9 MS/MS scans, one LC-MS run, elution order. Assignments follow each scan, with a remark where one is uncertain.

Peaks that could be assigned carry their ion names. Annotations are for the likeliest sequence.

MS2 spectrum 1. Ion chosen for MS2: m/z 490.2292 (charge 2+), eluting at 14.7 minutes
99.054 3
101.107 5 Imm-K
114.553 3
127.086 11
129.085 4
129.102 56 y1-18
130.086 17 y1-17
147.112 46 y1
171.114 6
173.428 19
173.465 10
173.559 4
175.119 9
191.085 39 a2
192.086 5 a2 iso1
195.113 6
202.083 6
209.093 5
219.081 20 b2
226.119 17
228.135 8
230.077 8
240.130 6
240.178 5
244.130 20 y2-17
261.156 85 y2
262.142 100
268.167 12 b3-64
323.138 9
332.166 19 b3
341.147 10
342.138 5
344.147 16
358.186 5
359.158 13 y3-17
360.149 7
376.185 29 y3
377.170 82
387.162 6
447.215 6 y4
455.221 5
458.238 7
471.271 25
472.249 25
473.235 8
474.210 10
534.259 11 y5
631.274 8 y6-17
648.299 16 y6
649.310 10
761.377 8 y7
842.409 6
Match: M[+15.9949]AINSAN[+0.9840]NK (70%) or M[+15.9949]AINSANN[+0.9840]K (25%)

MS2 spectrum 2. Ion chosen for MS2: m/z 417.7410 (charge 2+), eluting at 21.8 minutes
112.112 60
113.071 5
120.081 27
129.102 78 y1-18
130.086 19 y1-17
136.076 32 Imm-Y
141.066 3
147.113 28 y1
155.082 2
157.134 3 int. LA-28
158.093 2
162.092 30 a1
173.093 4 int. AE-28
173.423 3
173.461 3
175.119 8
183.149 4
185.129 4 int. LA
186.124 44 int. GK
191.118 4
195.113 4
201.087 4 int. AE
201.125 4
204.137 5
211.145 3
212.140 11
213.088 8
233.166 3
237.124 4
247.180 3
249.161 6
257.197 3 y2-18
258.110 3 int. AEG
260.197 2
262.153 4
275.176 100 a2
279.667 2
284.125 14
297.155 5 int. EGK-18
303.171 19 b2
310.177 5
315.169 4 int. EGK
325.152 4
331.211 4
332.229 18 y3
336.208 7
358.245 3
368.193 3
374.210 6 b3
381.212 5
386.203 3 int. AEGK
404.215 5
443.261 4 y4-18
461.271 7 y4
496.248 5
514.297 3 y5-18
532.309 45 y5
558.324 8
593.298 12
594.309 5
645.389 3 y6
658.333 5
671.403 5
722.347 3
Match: [+26.0157]-YLAEGKK (65%) or something else (35%)

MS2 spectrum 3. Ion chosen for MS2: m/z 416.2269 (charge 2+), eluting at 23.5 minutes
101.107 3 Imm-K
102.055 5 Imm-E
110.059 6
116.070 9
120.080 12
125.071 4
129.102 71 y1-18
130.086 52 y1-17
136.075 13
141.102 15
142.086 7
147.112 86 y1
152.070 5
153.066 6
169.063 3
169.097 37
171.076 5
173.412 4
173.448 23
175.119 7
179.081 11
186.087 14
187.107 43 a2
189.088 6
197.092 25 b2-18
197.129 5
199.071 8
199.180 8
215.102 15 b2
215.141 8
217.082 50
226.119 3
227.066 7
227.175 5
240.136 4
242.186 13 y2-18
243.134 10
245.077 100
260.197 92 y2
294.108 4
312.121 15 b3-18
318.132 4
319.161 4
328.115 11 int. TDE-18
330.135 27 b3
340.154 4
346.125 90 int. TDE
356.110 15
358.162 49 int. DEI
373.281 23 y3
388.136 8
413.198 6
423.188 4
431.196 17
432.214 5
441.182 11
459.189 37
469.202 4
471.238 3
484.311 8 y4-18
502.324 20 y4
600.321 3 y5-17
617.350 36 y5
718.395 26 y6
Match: [+42.0106]-ATDEILK (85%) or something else (15%)
Molecular formula: C36H62N8O14

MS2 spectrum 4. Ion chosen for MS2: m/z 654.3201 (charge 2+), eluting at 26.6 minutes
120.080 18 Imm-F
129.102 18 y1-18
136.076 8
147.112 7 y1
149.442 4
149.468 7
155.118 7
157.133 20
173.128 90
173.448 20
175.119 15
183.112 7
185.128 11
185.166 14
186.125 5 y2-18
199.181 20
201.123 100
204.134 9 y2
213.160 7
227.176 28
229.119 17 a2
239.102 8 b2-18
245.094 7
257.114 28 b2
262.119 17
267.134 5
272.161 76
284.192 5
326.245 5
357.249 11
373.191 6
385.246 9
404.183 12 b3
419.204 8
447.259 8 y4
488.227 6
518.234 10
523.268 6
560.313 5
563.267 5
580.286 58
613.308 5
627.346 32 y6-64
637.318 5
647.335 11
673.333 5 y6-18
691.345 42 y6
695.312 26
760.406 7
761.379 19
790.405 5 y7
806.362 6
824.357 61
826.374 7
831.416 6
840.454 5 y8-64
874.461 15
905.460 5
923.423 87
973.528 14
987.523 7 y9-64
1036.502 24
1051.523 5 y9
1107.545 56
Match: [+42.0106]-VDFNVPM[+15.9949]KDGK (35%) or something else (65%)

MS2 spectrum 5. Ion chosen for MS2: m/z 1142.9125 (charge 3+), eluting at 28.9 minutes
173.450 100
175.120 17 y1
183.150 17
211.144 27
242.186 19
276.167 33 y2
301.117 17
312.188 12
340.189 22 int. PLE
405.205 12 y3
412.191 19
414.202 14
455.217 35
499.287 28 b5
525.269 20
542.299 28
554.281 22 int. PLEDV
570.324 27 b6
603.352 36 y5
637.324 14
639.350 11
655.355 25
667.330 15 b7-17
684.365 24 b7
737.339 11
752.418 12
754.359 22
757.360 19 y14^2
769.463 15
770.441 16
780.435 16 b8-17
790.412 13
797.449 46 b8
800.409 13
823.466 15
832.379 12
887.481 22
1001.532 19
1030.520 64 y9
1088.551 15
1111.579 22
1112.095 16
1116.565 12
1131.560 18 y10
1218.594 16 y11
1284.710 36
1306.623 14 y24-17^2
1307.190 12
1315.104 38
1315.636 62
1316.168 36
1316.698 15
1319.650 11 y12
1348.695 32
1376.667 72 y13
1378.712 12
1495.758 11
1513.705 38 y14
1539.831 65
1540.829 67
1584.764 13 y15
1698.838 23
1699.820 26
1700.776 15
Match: AALKDANIPLEDVTYINAHGTSTPTNDVVETR as its M+1 isotope (65%) or AALKDANIPLEDVTYIN[+0.9840]AHGTSTPTNDVVETR (20%) or something else (15%)

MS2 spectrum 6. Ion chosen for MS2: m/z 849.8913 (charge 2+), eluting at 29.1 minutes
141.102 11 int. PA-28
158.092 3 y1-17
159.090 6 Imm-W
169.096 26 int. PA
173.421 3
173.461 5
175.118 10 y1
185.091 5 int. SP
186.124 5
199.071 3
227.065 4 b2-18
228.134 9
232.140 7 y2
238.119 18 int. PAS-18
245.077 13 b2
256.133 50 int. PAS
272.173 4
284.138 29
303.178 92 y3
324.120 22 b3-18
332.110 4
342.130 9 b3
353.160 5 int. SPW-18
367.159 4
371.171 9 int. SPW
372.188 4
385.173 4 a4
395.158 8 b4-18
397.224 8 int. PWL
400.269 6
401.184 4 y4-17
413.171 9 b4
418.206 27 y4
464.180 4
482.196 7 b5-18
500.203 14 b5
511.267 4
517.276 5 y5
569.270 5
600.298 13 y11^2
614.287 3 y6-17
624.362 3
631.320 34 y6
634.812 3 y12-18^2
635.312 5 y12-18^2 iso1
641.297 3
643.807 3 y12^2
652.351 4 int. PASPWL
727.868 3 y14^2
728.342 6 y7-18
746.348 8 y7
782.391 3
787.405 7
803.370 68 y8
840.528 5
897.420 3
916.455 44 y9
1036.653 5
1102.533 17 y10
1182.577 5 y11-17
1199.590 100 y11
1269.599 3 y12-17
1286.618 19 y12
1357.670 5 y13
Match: EDPASPWLGDNVN[+0.9840]AGR (99%)
Molecular formula: C72H107N21O27

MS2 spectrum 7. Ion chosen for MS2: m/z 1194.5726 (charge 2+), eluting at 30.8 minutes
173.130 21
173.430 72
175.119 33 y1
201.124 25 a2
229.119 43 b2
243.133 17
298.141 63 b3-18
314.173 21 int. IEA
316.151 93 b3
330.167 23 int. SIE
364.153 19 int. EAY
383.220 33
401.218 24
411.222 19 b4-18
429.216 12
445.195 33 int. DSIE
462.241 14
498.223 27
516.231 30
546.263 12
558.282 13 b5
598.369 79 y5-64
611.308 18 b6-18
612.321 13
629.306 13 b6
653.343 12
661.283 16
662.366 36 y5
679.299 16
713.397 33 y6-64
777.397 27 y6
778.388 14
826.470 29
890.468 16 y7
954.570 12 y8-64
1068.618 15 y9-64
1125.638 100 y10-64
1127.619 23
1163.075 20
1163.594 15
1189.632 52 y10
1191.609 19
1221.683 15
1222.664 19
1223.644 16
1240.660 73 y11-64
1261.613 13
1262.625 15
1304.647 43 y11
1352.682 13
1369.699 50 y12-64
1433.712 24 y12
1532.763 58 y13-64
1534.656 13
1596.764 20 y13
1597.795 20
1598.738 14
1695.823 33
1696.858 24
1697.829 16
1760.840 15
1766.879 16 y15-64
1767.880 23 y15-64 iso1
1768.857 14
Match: LDSIEAYYEN[+0.9840]GNKIDM[+15.9949]NLLR (99%)
Molecular formula: C103H162N26O37S

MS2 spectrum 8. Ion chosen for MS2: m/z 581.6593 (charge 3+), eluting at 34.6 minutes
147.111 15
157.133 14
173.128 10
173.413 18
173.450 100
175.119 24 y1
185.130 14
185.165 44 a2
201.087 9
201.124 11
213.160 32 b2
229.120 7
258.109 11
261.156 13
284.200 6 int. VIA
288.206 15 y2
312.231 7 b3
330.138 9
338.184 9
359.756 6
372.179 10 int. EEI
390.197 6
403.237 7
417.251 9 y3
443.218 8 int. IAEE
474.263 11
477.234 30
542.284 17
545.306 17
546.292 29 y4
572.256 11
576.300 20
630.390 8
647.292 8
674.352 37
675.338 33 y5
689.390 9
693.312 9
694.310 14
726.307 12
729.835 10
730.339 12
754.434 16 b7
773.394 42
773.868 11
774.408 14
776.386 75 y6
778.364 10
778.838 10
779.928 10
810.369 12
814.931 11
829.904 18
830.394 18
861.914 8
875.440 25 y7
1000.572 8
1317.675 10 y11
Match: VIVIAEEIVTEEEIR as its M+1 isotope (99%)
Molecular formula: C77H132N18O27

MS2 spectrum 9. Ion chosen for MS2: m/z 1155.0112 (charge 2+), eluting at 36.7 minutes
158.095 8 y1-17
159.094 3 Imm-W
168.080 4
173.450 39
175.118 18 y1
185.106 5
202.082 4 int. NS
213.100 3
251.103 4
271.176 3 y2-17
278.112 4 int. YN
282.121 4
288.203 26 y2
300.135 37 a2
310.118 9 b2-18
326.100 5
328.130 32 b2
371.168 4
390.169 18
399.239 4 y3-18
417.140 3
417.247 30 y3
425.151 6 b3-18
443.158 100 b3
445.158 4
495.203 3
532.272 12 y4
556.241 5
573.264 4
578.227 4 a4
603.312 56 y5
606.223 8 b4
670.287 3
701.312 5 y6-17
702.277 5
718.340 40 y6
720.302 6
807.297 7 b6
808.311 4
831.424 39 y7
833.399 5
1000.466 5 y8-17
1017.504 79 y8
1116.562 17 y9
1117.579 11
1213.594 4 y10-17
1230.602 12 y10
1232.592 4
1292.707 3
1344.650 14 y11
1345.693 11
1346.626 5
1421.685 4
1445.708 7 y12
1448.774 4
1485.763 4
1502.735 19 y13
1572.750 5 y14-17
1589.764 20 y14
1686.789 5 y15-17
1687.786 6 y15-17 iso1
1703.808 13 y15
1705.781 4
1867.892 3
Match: [+26.0157]-DWDYNSGTNNVWLDADELR (85%) or something else (15%)

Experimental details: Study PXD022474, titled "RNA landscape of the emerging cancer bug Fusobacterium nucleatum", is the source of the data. The sample was taken from Fusobacterium nucleatum subsp. nucleatum ATCC 23726. Proteins alkylated, acetone precipitated and trypsin digested; peptides desalted and analysed by nano LC-MS/MS on an Orbitrap Fusion with PicoView ion source. Sample details: strain: ATCC 23726. Protein cleavage by trypsin. Instrument: Orbitrap Fusion, HCD.